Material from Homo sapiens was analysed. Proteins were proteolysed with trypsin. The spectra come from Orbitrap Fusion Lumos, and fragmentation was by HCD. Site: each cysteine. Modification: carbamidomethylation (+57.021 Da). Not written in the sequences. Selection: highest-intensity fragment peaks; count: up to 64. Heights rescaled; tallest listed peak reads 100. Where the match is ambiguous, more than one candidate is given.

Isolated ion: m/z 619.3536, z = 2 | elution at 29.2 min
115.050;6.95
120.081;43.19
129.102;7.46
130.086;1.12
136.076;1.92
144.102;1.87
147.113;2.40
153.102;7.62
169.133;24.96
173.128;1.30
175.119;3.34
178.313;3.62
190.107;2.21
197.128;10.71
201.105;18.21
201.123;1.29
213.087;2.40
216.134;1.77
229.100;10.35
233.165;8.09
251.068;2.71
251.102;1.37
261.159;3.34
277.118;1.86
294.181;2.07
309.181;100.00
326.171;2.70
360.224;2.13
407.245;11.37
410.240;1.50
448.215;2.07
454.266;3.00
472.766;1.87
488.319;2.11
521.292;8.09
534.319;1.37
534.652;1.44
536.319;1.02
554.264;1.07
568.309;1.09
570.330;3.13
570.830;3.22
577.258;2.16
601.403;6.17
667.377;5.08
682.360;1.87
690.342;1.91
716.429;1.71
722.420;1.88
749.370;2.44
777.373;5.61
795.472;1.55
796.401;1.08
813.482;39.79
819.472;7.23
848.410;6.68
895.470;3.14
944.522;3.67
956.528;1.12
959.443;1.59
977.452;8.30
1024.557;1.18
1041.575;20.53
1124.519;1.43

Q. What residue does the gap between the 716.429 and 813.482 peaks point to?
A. The interval measures 97.053 and matches proline (P), residue mass 97.053.

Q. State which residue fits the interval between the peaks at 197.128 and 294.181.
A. The separation is 97.053, consistent with proline (P) at residue mass 97.053.

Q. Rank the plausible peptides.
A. PVPMPDLKNVK (high, 99%)

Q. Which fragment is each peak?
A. y1-H2O 129.102; y1-NH3 130.086; y1 147.113; a2 169.133; b2 197.128; b3 294.181; int. PDL 326.171; y3 360.224; y7++ 407.245; int. PDLK 454.266; y8++ 472.766; y4 488.319; y9++ 521.292; int. PMPDL 554.264; int. PDLKN 568.309; y10++ 570.830; y5 601.403; int. PDLKNV 667.377; int. PMPDLK 682.360; y6 716.429; y7-H2O 795.472; y7 813.482; y8 944.522; y9-NH3 1024.557; y9 1041.575

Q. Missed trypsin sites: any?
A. No cut occurred after K8, so the count is 1.

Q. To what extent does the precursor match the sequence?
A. The calculated m/z comes out at 619.3523, for an error of +2.1 ppm.

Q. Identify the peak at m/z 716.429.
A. What appears at m/z 716.429 is y6, namely the last 6 residues (DLKNVK), charge 1+.

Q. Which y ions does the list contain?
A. y1, y3, y4, y5, y6, y7, y8, y9 and y10.